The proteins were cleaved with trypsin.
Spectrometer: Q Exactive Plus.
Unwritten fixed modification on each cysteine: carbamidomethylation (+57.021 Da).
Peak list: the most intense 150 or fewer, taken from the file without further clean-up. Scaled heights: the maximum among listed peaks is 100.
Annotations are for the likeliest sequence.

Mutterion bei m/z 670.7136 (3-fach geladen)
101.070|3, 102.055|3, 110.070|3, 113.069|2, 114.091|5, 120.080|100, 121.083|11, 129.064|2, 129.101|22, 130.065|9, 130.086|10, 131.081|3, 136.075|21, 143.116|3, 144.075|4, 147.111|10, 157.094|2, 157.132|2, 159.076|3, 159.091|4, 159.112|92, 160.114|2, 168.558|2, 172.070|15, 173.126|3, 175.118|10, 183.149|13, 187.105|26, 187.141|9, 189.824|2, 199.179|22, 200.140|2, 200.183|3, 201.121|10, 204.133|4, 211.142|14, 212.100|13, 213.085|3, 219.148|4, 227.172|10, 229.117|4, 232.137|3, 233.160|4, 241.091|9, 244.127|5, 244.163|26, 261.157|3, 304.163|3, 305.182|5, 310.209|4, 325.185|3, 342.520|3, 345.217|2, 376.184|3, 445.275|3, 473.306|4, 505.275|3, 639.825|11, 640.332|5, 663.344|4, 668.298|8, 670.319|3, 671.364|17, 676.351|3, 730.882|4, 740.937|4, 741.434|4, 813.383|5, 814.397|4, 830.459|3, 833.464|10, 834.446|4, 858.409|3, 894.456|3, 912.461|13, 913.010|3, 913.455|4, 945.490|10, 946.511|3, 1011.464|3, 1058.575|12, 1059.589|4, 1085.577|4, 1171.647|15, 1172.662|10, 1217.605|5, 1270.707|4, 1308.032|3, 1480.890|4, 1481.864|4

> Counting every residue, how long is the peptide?
Length: 19 residues.

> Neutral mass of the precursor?
2009.119 Da, i.e. (m/z − 1.00728) × 3.

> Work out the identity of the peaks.
- 175.118: y1 +R
- 232.137: y2 +G
- 345.217: y3 +L
- 473.306: y4 +K
- 830.459: y7 +EID
- 945.490: y8 +D
- 1058.575: y9 +I
- 1171.647: y10 +L
- 1270.707: y11 +V
- 1480.890: y13 +PL
- 740.937: y13^2+
- 187.105: b2 +SV
- 244.127: b3 +G
- 833.464: b16^2+
- 159.112: a2
- 310.209: int PLV
- 325.185: int NPL
- 102.055: immonium E
- 160.114: a2 isotope
- 741.434: y13^2+ isotope

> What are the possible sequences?
SVGTANPLVLIDEIDKLGR
Posterior probability: 99%